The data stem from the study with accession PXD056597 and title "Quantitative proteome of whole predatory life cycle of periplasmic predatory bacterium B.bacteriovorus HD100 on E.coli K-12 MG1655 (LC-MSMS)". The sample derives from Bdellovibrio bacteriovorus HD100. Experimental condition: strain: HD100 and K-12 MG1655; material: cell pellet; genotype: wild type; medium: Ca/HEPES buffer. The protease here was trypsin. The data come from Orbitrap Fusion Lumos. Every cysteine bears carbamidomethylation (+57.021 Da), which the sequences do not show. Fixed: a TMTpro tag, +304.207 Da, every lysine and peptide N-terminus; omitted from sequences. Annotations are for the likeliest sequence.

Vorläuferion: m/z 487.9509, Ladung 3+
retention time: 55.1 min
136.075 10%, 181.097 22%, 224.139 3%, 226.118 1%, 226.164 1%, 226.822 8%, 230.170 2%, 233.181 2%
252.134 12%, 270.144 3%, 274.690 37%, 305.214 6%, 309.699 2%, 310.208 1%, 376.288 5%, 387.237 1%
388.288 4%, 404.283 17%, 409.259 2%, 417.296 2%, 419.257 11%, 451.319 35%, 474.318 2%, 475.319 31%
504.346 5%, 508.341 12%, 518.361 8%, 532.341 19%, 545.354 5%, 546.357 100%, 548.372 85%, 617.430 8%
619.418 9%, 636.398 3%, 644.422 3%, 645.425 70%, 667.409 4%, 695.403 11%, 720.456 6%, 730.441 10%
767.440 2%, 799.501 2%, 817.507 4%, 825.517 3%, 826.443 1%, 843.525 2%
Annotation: y1 = 451.32, y1^2 = 226.16, y2 = 508.34, y3 = 636.40, y4 = 767.44, b1 = 419.26, b2 = 532.34, b3 = 695.40, b4 = 826.44, a2 = 504.35, a3 = 667.41, imm Y = 136.08, cleaved tag = 305.21
Rank 1: NLYMQGK
Conf.: 99%
Elemental formula: C53[13C]14H110N12[15N]4O17S; Calculated mass: 1460.8307 Da; Explained intensity: 20%; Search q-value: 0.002; Protein's organism: Bdellovibrio bacteriovorus
Probable second peptide in the scan: VAAVPTAPK, 3+, precursor 487.98. Ions: b2 = 475.32, b3 = 546.36, y2 = 548.37, b4 = 645.43, y4 = 720.46, y5 = 817.51, b6 = 843.53